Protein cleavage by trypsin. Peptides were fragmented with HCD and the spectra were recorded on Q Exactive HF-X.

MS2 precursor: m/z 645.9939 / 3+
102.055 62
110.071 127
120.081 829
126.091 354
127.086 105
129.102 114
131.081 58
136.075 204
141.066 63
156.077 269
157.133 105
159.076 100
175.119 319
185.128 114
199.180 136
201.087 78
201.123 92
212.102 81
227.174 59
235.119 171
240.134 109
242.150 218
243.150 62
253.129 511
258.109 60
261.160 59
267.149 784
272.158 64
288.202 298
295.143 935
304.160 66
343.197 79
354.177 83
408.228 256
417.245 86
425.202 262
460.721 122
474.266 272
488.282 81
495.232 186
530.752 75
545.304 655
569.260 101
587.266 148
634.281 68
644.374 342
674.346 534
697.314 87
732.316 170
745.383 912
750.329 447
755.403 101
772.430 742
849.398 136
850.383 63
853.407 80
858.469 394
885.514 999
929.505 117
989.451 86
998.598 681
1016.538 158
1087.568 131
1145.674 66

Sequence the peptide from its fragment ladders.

The uncharged mass of the precursor at m/z 645.9939 (3+) is 1934.960 Da.

y ladder, read from the C-terminal end, beginning with water plus a proton (19.018):
y1 175.119: +156.101 = R
y2 288.202: +113.083 = L/I
y3 417.245: +129.043 = E
y4 488.282: +71.037 = A
y5 545.304: +57.022 = G
y6 674.346: +129.042 = E
y7 745.383: +71.037 = A
y8 858.469: +113.086 = L/I
y9 929.505: +71.036 = A
y10 1016.538: +87.033 = S
y11 1087.568: +71.030 = A
Intact peptide (MH+) less the final y ion: 848.40 = a gap (residues unknown)

b series, N-terminal end first, starting from the mass of a proton (1.007):
b2 242.150: +241.143 = a mass that would fit L/I + Q
b3 343.197: +101.047 = T
b5 587.266: +244.069 = a mass that would fit D + E, or M(+15.99) + P
b6 750.329: +163.063 = Y
b7 849.398: +99.069 = V

The steps fix (241.143 Da)T(244.069 Da)YVASALAEGAELR, where a mass stands for residues that they leave open. Each L may be isoleucine.

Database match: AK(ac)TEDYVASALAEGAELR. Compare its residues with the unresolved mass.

- AK(ac): calculated 241.143, observed 241.143
- ED: calculated 244.070, observed 244.069
The whole peptide comes to 1934.959 Da, against 1934.960 measured.

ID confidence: firm
Peak assignments:
* 102.055 = imm(E)
* 126.091 = imm(K(ac)-NH3)
* 136.075 = imm(Y)
* 175.119 = y1
* 242.150 = b2
* 258.109 = int AEG
* 272.158 = int SAL
* 288.202 = y2
* 343.197 = b3
* 417.245 = y3
* 425.202 = b7^2
* 460.721 = b8^2
* 488.282 = y4
* 495.232 = b9-H2O^2
* 530.752 = b10-H2O^2
* 545.304 = y5
* 569.260 = b5-H2O
* 587.266 = b5
* 674.346 = y6
* 732.316 = b6-H2O
* 745.383 = y7
* 750.329 = b6
* 849.398 = b7
* 858.469 = y8
* 929.505 = y9
* 989.451 = b9-H2O
* 1016.538 = y10
* 1087.568 = y11